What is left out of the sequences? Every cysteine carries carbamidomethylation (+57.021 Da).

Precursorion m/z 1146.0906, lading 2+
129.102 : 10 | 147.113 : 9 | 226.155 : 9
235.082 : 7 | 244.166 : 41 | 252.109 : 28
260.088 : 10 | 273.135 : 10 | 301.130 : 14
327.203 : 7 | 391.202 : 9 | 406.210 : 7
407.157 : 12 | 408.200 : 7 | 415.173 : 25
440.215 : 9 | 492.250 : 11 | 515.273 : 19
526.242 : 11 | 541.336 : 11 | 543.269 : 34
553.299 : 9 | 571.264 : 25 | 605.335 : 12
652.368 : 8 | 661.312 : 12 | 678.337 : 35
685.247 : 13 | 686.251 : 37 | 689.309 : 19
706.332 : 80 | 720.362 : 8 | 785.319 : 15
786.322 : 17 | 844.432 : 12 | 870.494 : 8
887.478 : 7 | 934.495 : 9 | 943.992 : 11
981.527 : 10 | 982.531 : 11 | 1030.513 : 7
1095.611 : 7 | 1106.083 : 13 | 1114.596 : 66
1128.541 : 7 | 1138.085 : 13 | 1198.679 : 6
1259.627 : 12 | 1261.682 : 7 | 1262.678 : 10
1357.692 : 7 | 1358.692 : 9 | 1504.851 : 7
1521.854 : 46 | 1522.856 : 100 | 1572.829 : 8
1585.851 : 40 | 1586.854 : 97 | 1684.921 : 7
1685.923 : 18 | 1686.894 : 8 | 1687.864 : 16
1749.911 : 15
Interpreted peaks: 706.332 b5; 1521.854 y14-CH4SO; 244.166 y2; 1585.851 y14; 678.337 a5; 543.269 b4; 415.173 int(NHY); 515.273 a4; 689.309 b5-NH3; 605.335 y5; 492.250 y4; 541.336 y5-CH4SO; 526.242 b4-NH3; 129.102 y1-H2O; 1262.678 y11 M+1; 1358.692 b11 M+1; 934.495 y8; 391.202 y3; 440.215 int(PNID); 226.155 y2-H2O; 553.299 int(PNIDI); 147.113 y1; 720.362 y6; 652.368 int(PNIDIV); 870.494 y8-CH4SO; 406.210 b3; 1261.682 y11; 327.203 y3-CH4SO; 1030.513 b8; 1357.692 b11; 1684.921 y15-CH4SO
Putative peptide: YKNHYPNIDIVTLDITM[Oxidation]PK
ID confidence: high
Formula: C104H163N25O31S
Precursor error: -0.0 ppm
Matched intensity: 45%
Backbone bonds with an ion: 11 of 18
Measured neutral mass: 2290.167 Da

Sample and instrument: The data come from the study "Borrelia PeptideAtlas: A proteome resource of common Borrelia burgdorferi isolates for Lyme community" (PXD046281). Source species: Borreliella burgdorferi. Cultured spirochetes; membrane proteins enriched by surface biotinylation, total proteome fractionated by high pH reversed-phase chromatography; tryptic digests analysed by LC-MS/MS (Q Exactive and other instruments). Conditions of this sample: run type: fraction series; strain: B31-5A4; extract: total proteome, high pH reversed-phase fractionation; fraction: fraction 10.